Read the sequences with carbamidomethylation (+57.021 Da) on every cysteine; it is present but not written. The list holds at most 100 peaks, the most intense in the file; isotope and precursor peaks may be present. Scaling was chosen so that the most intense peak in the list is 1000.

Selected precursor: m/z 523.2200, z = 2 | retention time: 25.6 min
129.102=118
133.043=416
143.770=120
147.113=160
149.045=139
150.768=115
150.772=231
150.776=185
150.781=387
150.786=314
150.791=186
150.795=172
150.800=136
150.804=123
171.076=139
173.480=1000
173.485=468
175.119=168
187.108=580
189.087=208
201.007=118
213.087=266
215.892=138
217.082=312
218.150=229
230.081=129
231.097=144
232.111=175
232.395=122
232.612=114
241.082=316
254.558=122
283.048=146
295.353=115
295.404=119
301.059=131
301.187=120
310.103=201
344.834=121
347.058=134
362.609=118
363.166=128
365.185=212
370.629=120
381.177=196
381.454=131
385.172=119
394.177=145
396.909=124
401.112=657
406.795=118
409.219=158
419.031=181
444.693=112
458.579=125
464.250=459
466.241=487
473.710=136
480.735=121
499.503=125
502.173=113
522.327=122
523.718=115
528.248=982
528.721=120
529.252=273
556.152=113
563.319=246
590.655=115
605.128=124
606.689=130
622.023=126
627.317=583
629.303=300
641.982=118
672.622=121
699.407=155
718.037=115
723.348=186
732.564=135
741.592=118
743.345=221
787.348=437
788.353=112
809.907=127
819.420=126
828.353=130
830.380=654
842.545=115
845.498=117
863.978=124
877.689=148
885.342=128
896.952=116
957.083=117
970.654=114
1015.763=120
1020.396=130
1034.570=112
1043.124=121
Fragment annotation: y1 +K = 147.11, y2 +A = 218.15, y3 +M(ox) = 365.19, y4 +Y = 528.25, y5 +V = 627.32, y6 +C = 787.35, y6++ = 394.18, y1-H2O = 129.10, y3-CH4SO = 301.19, y4-CH4SO = 464.25, y5-CH4SO = 563.32, y6-CH4SO = 723.35, b2-H2O = 241.08, b3-H2O = 401.11, a2 = 231.10, immonium C(cam) = 133.04, y4 iso1 = 529.25, y6 iso1 = 788.35
Assignment: EECVYM(ox)AK
Confidence in the match: 99%
Molecular formula: C43H68N10O16S2; Mass error: -0.2 ppm; Stretches of unproven order: none
Apparently also in the isolation window: SESNYGYAR, 2+, precursor 523.73. Ions: y1 = 175.12, b2 = 217.08, y3 = 409.22, y4 = 466.24, y5 = 629.30, y6 = 743.35, y7 = 830.38

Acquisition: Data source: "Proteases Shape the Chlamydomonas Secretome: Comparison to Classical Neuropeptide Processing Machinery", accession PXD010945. organism=Chlamydomonas reinhardtii. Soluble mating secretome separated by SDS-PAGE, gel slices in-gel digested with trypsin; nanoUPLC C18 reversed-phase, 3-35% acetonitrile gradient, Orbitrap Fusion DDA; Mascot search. The sample: material: soluble secretome of mating gametes; extract: SDS-PAGE gel slice, tryptic digest. Proteolysis was carried out with trypsin. Instrument used: Orbitrap Fusion. Fragmentation used: HCD.